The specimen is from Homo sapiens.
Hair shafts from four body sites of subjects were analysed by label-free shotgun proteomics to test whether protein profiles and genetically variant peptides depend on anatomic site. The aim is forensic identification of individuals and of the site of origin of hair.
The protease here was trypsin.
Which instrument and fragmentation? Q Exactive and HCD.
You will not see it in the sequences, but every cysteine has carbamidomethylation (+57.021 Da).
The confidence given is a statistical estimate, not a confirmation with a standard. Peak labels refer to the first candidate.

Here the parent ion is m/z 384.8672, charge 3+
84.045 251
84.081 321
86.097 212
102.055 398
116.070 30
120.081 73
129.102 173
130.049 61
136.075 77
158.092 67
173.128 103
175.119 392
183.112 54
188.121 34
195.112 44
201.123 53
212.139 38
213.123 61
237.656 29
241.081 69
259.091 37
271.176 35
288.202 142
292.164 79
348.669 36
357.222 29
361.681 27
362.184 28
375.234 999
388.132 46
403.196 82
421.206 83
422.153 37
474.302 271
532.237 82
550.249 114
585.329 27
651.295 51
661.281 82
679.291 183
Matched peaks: y(1) = 175.119; y(2) = 288.202; y(3) = 375.234; y(3)++ = 188.121; y(4) = 474.302; y(4)++ = 237.656; b(2) = 292.164; b(3) = 421.206; b(4) = 550.249; b(5) = 679.291; y(1)-NH3 = 158.092; y(2)-NH3 = 271.176; y(3)-H2O = 357.222; y(5)-H2O = 585.329; b(3)-H2O = 403.196; b(4)-H2O = 532.237; b(5)-H2O = 661.281; a(5) = 651.295; int(SL-CO) = 173.128; int(SL-H2O) = 183.112; int(SL) = 201.123; int(EE-H2O) = 241.081; int(EE) = 259.091; int(EEE) = 388.132; int(YEE) = 422.153; Imm-E-H2O = 84.045; Imm-K-NH3 = 84.081; Imm-L/I = 86.097; Imm-E = 102.055; Imm-Y = 136.075
Top hit: KYEEEVSLR (confident)
Mods: none
Mass error: -2.1 ppm
Bond coverage: 7 of 8
Precursor neutral mass: 1151.580 Da